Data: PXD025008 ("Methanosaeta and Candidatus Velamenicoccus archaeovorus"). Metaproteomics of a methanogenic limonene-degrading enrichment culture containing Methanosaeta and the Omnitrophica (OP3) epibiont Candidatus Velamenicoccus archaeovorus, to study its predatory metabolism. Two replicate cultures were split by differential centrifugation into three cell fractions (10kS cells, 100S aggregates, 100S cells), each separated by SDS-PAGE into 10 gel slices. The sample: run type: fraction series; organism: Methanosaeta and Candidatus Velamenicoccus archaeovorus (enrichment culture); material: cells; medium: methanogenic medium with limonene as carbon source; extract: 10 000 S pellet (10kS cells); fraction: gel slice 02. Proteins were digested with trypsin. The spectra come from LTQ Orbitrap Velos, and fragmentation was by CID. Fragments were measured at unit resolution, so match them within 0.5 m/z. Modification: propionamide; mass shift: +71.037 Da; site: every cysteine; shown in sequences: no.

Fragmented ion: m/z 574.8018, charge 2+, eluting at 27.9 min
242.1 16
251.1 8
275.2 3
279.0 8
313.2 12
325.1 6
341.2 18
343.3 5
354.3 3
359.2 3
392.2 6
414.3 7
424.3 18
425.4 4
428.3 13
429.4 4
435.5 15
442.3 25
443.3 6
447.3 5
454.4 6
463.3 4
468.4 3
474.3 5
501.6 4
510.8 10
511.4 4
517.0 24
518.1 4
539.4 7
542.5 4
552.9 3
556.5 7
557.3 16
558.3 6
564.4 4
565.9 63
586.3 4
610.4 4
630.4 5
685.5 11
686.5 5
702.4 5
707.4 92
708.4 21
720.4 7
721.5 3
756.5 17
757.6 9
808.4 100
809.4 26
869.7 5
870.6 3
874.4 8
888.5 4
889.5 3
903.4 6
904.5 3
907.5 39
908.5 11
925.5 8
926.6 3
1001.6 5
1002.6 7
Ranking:
- AGIVTPYGDQK (near certain)
Modified residues: none; Molecular formula: C51H81N13O17; Theoretical neutral mass: 1147.5873 Da; Explained intensity: 64%; Bonds covered: 7 of 10; Observed mass: 1147.589 Da; Order taken from the database: A1-G2, G8-D9, Q10-K11
Peak assignments: {"242.1": "b3", "275.2": "y2", "313.2": "a4", "341.2": "b4", "414.3": "a5", "424.3": "b5-H2O", "425.4": "b5-H2O isotope", "442.3": "b5", "443.3": "b5 isotope", "447.3": "y4", "510.8": "y9 2+", "565.9": "prec-H2O 2+", "610.4": "y5", "702.4": "b7", "707.4": "y6", "708.4": "y6 isotope", "808.4": "y7", "809.4": "y7 isotope", "874.4": "b9", "907.5": "y8", "908.5": "y8 isotope"}